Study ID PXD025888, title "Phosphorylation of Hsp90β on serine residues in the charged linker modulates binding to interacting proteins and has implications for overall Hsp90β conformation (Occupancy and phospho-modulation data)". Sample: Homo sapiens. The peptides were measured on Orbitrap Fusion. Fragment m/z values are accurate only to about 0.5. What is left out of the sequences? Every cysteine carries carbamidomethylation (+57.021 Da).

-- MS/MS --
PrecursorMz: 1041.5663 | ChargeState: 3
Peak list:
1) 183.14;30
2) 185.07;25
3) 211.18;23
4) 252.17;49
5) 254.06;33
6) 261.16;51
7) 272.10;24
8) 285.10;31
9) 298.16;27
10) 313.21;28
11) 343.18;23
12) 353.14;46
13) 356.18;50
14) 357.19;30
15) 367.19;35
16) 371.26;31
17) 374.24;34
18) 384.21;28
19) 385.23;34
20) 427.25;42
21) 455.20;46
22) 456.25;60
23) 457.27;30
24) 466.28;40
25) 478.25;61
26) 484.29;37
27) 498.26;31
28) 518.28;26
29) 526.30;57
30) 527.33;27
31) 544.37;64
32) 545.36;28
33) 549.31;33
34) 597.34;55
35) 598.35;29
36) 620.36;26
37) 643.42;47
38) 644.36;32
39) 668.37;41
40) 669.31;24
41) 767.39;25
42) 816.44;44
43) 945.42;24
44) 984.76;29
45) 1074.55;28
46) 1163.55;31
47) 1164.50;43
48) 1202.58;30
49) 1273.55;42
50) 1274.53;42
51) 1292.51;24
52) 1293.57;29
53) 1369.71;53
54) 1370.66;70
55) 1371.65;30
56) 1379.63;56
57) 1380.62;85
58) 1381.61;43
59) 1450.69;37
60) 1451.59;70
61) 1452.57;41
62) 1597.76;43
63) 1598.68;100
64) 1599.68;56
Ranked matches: none found
Measured neutral mass: 3121.677 Da